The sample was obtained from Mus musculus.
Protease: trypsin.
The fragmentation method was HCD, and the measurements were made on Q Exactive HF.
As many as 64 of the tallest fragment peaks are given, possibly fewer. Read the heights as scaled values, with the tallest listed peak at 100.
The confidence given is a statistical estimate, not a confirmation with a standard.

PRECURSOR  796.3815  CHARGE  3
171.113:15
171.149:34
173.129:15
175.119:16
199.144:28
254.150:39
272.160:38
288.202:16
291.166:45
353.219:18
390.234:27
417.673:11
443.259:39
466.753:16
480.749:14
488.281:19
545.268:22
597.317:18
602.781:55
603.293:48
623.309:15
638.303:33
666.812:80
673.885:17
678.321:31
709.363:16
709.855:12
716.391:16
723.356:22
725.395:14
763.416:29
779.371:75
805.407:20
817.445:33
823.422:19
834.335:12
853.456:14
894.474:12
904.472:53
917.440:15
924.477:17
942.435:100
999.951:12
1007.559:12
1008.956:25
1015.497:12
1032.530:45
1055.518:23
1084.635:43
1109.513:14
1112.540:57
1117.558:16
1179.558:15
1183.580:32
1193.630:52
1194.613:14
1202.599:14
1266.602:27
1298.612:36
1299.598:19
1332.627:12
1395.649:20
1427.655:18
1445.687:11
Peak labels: 291.166 [y3 +GSK], 390.234 [y4 +V], 678.321 [y6 +C(cam)Q], 779.371 [y7 +T], 942.435 [y8 +Y], 1055.518 [y9 +L], 1112.540 [y10 +G], 1183.580 [y11 +A], 1298.612 [y12 +D], 1427.655 [y13 +E], 1008.956 [y18++], 171.113 [b2 +GL], 272.160 [b3 +T], 623.309 [b6 +VHD], 823.422 [b8 +LS], 480.749 [b9++ +H], 545.268 [b10++ +E], 602.781 [b11++ +D], 638.303 [b12++ +A], 1332.627 [b13 +G], 666.812 [b13++], 1445.687 [b14 +L], 723.356 [b14++], 999.951 [y18-H2O++], 254.150 [b3-H2O], 353.219 [b4-H2O], 805.407 [b8-H2O]
Likeliest peptide: GLTVHDLSHEDAGLYTC(cam)QVGSK - very high
Error: +0.1 ppm
Intensity explained: 52%
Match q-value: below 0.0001
Species: Mus musculus
Stretches of unproven order: G1-L2, H5-D6, L7-S8, C17-Q18, G20-K22